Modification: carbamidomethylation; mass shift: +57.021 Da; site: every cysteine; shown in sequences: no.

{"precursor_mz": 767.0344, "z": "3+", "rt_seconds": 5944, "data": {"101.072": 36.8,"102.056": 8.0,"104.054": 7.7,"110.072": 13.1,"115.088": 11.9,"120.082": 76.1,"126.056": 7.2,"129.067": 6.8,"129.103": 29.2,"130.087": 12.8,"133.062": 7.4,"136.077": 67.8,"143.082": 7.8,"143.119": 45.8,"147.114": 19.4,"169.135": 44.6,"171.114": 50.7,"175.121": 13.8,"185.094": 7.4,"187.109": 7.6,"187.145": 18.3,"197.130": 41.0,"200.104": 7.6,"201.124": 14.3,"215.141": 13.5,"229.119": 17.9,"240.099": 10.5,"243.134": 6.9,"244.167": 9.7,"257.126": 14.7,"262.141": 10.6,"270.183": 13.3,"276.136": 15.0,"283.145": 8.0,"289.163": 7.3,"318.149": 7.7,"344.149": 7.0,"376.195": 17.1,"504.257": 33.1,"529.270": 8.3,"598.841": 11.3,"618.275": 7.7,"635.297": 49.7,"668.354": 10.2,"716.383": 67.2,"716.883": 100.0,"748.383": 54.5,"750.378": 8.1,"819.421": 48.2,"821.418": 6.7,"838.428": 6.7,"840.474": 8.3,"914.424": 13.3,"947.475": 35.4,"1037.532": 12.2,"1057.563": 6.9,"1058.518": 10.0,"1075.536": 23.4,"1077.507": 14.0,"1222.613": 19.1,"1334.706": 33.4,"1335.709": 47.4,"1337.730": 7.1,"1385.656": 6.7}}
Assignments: y1+ +R at 175.121 | y2+ +N at 289.163 | y3+ +S at 376.195 | y4+ +Q at 504.257 | y5+ +M at 635.297 | y5++ at 318.149 | y6+ +L at 748.383 | y7+ +A at 819.421 | y8+ +Q at 947.475 | y9+ +Q at 1075.536 | y10+ +F at 1222.613 | y11+ +Y at 1385.656 | b2+ +AV at 171.114 | b3+ +V at 270.183 | b9+ at 914.424 | b10+ +Y at 1077.507 | y5-NH3+ at 618.275 | y9-NH3+ at 1058.518 | y9-H2O++ at 529.270 | a2+ at 143.119 | internal QA at 200.104 | internal VE-CO at 201.124 | internal VE at 229.119 | internal QQ at 257.126 | internal FQ at 276.136 | internal VED at 344.149 | imm Q at 101.072 | imm E at 102.056 | imm M at 104.054 | imm F at 120.082 | imm Y at 136.077
Best hit: AVVEDGSQQYFQQALMQSNR 99%
Molecular formula: C97H151N29O34S
Calculated mass: 2298.0699 Da
Explained intensity: 55%
Backbone bonds with an ion: 13 of 19
Observed mass: 2298.081 Da

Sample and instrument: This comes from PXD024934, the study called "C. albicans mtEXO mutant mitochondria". Origin (species): Candida albicans. Recorded for this sample: material: isolated mitochondria; extract: FASP trypsin digest. Digest: trypsin. Run on LTQ Orbitrap Elite, fragmented with HCD.